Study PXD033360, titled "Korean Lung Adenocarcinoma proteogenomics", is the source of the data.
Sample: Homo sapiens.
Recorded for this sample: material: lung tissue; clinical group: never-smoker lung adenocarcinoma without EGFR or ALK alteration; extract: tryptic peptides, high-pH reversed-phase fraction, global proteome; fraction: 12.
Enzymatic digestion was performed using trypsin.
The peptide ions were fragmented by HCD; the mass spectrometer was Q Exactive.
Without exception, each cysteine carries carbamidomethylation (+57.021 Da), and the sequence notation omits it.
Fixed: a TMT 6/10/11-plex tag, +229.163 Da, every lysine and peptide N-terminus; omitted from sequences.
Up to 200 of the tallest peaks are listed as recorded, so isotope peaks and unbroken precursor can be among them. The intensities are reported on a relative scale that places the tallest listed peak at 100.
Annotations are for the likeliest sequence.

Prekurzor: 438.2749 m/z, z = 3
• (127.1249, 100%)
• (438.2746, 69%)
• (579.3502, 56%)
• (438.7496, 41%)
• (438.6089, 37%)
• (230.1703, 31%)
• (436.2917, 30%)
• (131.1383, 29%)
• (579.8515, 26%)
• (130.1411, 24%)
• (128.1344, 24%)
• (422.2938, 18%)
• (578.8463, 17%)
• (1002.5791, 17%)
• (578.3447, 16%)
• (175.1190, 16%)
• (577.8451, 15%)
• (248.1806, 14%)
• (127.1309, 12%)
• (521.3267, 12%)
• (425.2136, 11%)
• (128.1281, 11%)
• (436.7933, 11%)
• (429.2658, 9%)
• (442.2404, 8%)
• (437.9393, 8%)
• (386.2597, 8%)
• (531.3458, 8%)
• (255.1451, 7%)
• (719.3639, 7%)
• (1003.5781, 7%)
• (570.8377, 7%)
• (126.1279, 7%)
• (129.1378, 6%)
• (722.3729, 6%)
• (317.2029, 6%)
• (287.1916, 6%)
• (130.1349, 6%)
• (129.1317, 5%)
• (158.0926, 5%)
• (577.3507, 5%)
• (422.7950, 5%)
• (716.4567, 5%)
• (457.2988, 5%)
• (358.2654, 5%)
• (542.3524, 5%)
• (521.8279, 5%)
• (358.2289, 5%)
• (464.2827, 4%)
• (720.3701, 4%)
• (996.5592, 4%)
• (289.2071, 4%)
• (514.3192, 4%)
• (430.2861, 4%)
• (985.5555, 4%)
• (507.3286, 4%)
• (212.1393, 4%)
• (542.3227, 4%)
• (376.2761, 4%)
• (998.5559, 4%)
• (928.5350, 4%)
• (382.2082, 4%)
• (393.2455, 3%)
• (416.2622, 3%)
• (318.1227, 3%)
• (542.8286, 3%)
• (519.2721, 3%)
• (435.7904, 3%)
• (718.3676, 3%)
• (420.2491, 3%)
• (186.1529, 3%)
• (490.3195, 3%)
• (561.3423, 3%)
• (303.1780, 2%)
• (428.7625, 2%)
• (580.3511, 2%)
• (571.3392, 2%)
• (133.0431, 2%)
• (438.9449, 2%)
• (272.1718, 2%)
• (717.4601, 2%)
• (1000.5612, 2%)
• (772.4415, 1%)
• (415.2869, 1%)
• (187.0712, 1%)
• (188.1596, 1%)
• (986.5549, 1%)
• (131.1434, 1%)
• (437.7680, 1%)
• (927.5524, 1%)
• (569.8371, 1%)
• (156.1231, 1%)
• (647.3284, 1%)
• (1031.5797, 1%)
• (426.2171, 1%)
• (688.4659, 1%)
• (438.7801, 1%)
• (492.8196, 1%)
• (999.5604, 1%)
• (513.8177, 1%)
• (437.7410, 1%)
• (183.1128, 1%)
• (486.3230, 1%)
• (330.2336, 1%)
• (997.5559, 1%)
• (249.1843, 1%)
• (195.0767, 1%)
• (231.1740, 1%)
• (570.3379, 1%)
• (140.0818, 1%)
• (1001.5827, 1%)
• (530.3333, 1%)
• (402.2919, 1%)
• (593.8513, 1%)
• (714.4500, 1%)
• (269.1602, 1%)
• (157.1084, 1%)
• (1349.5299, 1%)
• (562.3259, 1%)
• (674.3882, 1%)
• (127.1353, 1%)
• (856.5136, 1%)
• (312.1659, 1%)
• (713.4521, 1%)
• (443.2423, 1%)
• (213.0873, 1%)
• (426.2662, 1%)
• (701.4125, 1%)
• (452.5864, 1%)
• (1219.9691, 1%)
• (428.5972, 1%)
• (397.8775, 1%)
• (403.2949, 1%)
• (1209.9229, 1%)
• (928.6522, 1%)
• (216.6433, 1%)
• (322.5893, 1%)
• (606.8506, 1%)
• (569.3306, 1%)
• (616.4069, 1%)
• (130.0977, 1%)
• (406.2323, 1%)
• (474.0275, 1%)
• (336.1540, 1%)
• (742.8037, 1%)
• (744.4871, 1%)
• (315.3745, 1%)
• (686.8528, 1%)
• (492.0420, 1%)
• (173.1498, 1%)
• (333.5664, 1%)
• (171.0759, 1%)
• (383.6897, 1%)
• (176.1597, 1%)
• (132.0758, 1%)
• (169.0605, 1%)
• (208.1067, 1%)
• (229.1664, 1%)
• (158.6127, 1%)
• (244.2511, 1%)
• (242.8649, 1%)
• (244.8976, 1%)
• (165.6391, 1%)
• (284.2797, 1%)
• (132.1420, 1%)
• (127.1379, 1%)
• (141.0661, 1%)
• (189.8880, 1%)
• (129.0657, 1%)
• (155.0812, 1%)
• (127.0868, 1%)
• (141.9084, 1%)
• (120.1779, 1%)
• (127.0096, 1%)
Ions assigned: 175.12 y1 +R, 272.17 y2 +P, 442.24 y4 +P(+15.99)G, 856.51 y6 +GK, 428.76 y6++, 927.55 y7 +A, 464.28 y7++, 513.82 y8++ +V, 287.19 b1 +G, 386.26 b2 +V, 457.30 b3 +A, 514.32 b4 +G, 436.29 b5++ +K, 492.82 b6++ +P(+15.99), 521.33 b7++ +G, 157.11 y1-H2O, 158.09 y1-NH3, 255.15 y2-NH3, 312.17 y3-NH3, 425.21 y4-NH3, 420.25 y6-NH3++, 561.34 b8-NH3++, 358.27 a2, 486.32 a4, 438.27 prec+++, 230.17 cleaved tag, 126.13 tag reporter, 127.12 tag reporter, 127.13 tag reporter, 127.14 tag reporter, 127.14 tag reporter, 128.13 tag reporter, 128.13 tag reporter, 129.13 tag reporter, 129.14 tag reporter, 130.13 tag reporter, 130.14 tag reporter, 131.14 tag reporter, 131.14 tag reporter, 132.14 tag reporter isotope, 231.17 cleaved tag isotope, 426.22 y4-NH3 isotope, 436.79 b5++ isotope, 438.61 prec+++ isotope, 438.94 prec+++ 2nd isotope, 443.24 y4 isotope, 521.83 b7++ isotope
Possible identities:
1. GVAGKP(+15.99)GPR: 90%
Molecular formula: C52[13C]8H103N15[15N]2O15
Calculated mass: 1311.8029 Da
Explained intensity: 54%
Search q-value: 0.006
Protein match: Collagen alpha-1(XI) chain (COL11A1, P12107)
Location: 871-879
Species: Homo sapiens
Observed mass: 1311.803 Da
Order taken from the database: none